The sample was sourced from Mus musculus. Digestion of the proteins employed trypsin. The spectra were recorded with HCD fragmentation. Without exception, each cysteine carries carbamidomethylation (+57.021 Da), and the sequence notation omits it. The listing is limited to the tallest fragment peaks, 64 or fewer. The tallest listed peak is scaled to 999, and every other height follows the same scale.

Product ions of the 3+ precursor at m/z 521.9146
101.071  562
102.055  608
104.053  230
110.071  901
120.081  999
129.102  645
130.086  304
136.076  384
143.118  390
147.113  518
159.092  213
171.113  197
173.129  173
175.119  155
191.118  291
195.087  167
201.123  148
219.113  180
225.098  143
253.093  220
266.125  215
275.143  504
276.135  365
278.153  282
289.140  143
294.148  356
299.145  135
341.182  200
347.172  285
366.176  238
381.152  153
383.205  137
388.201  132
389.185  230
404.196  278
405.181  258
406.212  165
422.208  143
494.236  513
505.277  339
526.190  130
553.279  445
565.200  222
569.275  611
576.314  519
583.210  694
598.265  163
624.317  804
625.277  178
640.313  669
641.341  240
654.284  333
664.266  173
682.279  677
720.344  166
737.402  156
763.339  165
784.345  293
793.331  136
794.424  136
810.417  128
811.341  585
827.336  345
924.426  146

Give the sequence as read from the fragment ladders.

The precursor ion at m/z 521.9146 carries charge 3+, so its neutral mass is 1562.722 Da.

y series from the C-terminal end, starting value H2O + H+ (19.018):
y1 147.113: +128.095 = K
y2 294.148: +147.035 = M(+15.99)
y3 422.208: +128.060 = Q
y4 569.275: +147.067 = F
y5 640.313: +71.038 = A
y7 810.417: +170.104 = a gap that fits A + V, or G + L/I (order open)
Final y -> MH+: 753.31 = a gap (residues unknown)

b ladder as read from the N-terminus, with a proton (1.007) as the base:
b 366.176: +365.169 = a gap (residues unknown)
b 494.236: +128.060 = Q
b 625.277: +131.041 = M
b 811.341: +186.064 = a gap that fits W, or A + D, or E + G (order open)
b 924.426: +113.085 = L/I

Between the cleavages of b 625.277 and y 810.417, by the precursor mass: 129.04 = E
Between the cleavages of b 811.341 and y 810.417, by the precursor mass: 57.02 = G

These singly charged ions give only part of the sequence: (365.169 Da)QMEGLAFQM[Oxidation]K. Each L may be isoleucine.

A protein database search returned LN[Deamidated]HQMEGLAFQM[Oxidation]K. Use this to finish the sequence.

LN[Deamidated]H weighs 365.170, for the gap of 365.169.
Total: 1562.722 Da calculated, 1562.722 Da from the precursor.

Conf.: 90%
Interpreted peaks:
- 147.113: y1
- 294.148: y2
- 422.208: y3
- 569.275: y4
- 640.313: y5
- 810.417: y7
- 366.176: b3
- 494.236: b4
- 625.277: b5
- 811.341: b7
- 924.426: b8
- 129.102: y1-H2O
- 130.086: y1-NH3
- 404.196: y3-H2O
- 405.181: y3-NH3
- 505.277: y4-CH4SO
- 576.314: y5-CH4SO
- 793.331: b7-H2O
- 201.123: a2
- 347.172: internal AFQ
- 381.152: internal N[Deamidated]HQ
- 101.071: immonium Q
- 102.055: immonium E
- 104.053: immonium M
- 110.071: immonium H
- 120.081: immonium F